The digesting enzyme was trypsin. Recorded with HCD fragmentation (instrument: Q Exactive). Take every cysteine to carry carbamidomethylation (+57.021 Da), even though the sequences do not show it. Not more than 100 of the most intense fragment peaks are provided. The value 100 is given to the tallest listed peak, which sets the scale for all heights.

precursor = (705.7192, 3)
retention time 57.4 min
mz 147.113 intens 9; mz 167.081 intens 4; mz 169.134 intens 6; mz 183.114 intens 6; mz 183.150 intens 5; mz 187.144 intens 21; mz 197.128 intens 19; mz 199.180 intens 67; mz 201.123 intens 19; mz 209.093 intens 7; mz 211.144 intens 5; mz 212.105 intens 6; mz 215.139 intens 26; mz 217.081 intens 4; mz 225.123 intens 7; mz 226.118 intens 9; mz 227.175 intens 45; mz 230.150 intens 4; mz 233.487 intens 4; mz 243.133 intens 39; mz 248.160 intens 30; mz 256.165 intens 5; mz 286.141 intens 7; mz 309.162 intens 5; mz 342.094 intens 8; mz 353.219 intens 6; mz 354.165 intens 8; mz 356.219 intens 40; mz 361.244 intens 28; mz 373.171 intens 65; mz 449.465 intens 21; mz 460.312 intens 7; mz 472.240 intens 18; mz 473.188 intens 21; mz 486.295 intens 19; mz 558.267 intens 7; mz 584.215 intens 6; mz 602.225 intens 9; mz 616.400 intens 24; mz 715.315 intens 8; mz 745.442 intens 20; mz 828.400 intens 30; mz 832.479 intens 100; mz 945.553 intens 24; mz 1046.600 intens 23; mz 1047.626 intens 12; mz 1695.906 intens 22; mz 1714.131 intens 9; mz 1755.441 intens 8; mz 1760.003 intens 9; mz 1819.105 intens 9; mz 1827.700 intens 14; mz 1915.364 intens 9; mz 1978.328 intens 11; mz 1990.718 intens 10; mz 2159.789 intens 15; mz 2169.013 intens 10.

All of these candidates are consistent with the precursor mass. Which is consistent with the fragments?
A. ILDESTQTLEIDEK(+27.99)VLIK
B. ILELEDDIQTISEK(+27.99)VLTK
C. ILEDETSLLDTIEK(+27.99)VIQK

ILELEDDIQTISEK(+27.99)VLTK, labeled B. b and y ions with a match: 4 for A, 12 for B and 3 for C.

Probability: 0.90
Fragment matches:
| m/z | ion |
|---|---|
| 147.11 | y1 |
| 248.16 | y2 |
| 361.24 | y3 |
| 460.31 | y4 |
| 616.40 | y5 |
| 745.44 | y6 |
| 832.48 | y7 |
| 945.55 | y8 |
| 1046.60 | y9 |
| 227.18 | b2 |
| 356.22 | b3 |
| 828.40 | b7 |
| 230.15 | y2-H2O |
| 199.18 | a2 |
| 183.11 | int. IS-H2O |
| 187.14 | int. TI-CO |
| 197.13 | int. TI-H2O |
| 201.12 | int. IS |
| 215.14 | int. TI |
| 217.08 | int. SE |
| 225.12 | int. LE-H2O |
| 243.13 | int. LE |
| 256.17 | int. K(+27.99)V |
| 286.14 | int. EK(+27.99) |
| 373.17 | int. SEK(+27.99) |
| 472.24 | int. SEK(+27.99)V |
| 473.19 | int. LEDD |